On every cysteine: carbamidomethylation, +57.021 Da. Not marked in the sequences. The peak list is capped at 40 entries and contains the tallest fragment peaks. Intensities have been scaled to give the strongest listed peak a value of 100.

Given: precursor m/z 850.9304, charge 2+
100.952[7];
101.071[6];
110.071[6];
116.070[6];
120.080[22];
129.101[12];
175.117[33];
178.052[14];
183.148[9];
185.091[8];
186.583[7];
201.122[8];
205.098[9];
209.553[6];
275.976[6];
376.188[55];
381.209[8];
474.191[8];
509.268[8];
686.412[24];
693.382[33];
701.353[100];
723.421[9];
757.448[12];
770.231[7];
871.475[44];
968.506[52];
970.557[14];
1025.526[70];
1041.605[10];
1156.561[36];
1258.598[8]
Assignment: AALSTTMGPGIPLDSNR (fairly high, 90%)
Mods: none | Formula: C71H121N21O25S | Precursor mass error: -5.9 ppm | Bonds covered: 7 of 16 | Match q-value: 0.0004 | Protein match: Large ribosomal subunit protein uL1 (rplA, P48950) | Protein positions: 212-228 | Organism: Streptomyces coelicolor | Precursor neutral mass: 1699.846 Da | Order taken from the database: A1-T6, G10-I11, P12-D14, S15-N16
Ion assignments:
m/z 175.117: y1
m/z 201.122: internal LS
m/z 376.188: y3
m/z 474.191: y4-NH3
m/z 701.353: y6
m/z 871.475: y8
m/z 968.506: y9
m/z 1025.526: y10
m/z 1156.561: y11

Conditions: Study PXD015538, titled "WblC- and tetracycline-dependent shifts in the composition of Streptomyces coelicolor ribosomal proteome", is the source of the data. Taxon: Streptomyces coelicolor A3(2). Sample conditions: strain: A3(2); material: 70S ribosome fraction; genotype: wblC deletion mutant; treatment: tetracycline; dose: 0.25 µg/ml; time: 2 h. Proteins were cut into peptides with trypsin. Peptides were fragmented with HCD and the spectra were recorded on Q Exactive.